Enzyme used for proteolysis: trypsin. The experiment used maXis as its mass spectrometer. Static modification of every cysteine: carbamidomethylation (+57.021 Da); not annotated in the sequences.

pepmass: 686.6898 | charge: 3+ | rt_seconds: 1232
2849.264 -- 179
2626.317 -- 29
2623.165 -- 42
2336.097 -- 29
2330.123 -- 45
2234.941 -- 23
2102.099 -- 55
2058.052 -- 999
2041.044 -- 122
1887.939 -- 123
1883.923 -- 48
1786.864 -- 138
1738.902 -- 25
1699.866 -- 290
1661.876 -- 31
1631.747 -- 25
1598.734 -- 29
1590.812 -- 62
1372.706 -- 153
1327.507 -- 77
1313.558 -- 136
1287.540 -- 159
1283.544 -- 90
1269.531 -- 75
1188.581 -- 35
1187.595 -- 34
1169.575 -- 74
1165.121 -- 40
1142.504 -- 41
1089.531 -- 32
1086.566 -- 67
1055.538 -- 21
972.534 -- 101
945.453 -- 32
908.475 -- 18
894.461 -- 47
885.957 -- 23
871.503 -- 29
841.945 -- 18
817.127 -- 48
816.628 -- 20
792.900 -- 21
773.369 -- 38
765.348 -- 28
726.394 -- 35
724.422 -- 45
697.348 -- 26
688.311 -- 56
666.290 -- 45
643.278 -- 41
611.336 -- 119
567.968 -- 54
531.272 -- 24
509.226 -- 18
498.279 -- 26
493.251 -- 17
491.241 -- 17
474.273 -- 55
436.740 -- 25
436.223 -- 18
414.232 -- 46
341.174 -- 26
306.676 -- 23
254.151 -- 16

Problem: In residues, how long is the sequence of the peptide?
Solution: 18 residues in total.

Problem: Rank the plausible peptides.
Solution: GLTSPCKDINTFIHGNKR
Match probability: 0.99

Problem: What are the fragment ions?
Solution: 474.273 = y4, 611.336 = y5, 724.422 = y6, 871.503 = y7, 972.534 = y8, 1086.566 = y9, 1699.866 = y14, 1887.939 = y16, 1187.595 = b11, 792.900 = b14++, 1883.923 = b17, 254.151 = b3-H2O, 1169.575 = b11-H2O, 2058.052 = p

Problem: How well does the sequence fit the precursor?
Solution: Calculated m/z 686.6898 implies an error of 0.0 ppm.